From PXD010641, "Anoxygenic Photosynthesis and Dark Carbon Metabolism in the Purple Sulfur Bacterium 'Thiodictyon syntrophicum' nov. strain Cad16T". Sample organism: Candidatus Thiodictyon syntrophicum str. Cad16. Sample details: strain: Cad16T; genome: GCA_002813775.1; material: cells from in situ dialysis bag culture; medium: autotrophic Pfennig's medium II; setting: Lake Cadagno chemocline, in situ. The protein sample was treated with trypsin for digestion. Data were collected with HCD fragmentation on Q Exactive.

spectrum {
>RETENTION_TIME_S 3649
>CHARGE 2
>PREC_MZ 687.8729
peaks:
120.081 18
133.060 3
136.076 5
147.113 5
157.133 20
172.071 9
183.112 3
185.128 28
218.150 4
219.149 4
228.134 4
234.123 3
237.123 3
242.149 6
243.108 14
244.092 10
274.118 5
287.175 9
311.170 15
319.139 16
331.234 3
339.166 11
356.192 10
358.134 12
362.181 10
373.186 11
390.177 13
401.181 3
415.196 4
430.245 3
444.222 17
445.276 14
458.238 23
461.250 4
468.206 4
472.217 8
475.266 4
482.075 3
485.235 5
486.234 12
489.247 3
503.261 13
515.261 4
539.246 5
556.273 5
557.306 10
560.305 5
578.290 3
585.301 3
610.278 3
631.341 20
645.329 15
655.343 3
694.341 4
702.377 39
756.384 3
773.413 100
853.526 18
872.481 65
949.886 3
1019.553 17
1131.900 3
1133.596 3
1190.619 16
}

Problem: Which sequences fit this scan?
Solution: LAGNFVAAADNLAK (0.99)

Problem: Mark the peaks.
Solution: 120.081 [imm F], 147.113 [y(1)], 157.133 [a(2)], 172.071 [internal GN], 185.128 [b(2)], 218.150 [y(2)], 228.134 [internal NL], 242.149 [b(3)], 243.108 [internal AGN], 319.139 [internal GNF], 331.234 [y(3)], 339.166 [b(4)-NH3], 356.192 [b(4)], 390.177 [internal AGNF], 445.276 [y(4)], 475.266 [a(5)], 486.234 [b(5)-NH3], 503.261 [b(5)], 560.305 [y(5)], 585.301 [b(6)-NH3], 631.341 [y(6)], 702.377 [y(7)], 756.384 [y(8)-NH3], 773.413 [y(8)], 872.481 [y(9)], 1019.553 [y(10)], 1133.596 [y(11)], 1190.619 [y(12)]